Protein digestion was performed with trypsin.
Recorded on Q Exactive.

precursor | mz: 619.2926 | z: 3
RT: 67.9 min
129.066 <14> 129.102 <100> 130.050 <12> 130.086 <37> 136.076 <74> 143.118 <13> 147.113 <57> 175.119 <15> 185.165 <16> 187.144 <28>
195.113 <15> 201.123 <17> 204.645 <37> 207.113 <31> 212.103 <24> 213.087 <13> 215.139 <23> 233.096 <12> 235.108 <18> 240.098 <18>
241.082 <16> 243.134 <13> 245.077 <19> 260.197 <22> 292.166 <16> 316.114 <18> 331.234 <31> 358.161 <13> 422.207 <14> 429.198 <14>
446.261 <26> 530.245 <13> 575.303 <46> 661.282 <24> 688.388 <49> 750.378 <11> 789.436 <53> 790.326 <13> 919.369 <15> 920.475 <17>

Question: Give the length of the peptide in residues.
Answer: Length: 15 residues.

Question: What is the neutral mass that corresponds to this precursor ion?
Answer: It comes to 1854.856 Da, via (m/z − 1.00728) × 3.

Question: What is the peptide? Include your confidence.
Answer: QEYKEEEMTLEDALK
Estimated probability: 99%

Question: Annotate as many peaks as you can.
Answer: 147.113 y1, 260.197 y2, 331.234 y3, 446.261 y4, 575.303 y5, 688.388 y6, 789.436 y7, 920.475 y8, 129.102 y1-H2O, 130.086 y1-NH3, 240.098 b2-H2O, 241.082 b2-NH3, 661.282 b5-NH3, 790.326 b6-NH3, 919.369 b7-NH3, 187.144 int(TL-CO), 215.139 int(TL), 233.096 int(MT), 243.134 int(LE), 245.077 int(ED), 292.166 int(YK), 316.114 int(EDA), 358.161 int(LED), 429.198 int(LEDA), 136.076 Y immonium

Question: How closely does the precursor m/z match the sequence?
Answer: The m/z should be 619.2925 in theory, so the error is +0.1 ppm.